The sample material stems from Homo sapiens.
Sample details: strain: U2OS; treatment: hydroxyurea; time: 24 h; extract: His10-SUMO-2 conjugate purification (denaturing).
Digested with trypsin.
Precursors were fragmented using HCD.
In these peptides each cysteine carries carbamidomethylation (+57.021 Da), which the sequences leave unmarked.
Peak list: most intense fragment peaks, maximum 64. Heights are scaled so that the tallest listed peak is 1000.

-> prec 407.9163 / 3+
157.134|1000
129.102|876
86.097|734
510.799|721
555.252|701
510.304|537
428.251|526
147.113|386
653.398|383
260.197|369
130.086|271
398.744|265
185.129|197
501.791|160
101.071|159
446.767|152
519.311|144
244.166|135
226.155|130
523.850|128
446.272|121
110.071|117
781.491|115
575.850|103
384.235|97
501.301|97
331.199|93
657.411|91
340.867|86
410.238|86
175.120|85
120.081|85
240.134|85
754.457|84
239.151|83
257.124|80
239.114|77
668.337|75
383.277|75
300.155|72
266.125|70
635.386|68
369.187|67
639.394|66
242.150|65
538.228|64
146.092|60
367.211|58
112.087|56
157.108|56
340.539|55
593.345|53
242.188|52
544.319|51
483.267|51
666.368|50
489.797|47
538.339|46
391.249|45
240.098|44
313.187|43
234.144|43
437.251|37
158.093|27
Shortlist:
1. ALQQKPKPPSK, 0.99
Modifications: none; Matched intensity: 65%; Backbone bonds with an ion: 9 of 10; Stretches of unproven order: P6-K7
What each peak is:
147.113 y1
234.144 y2
331.199 y3
428.251 y4
653.398 y6
781.491 y7
391.249 y7(2+)
519.311 y9(2+)
575.850 y10(2+)
384.235 y10(3+)
185.129 b2
313.187 b3
446.272 b8(2+)
129.102 y1-H2O
130.086 y1-NH3
410.238 y4-H2O
538.339 y5-H2O
635.386 y6-H2O
446.767 y8-NH3(2+)
510.304 y9-H2O(2+)
510.799 y9-NH3(2+)
157.134 a2
226.155 internal KP
242.150 internal LQ
257.124 internal QQ
86.097 L/I immonium
101.071 Q immonium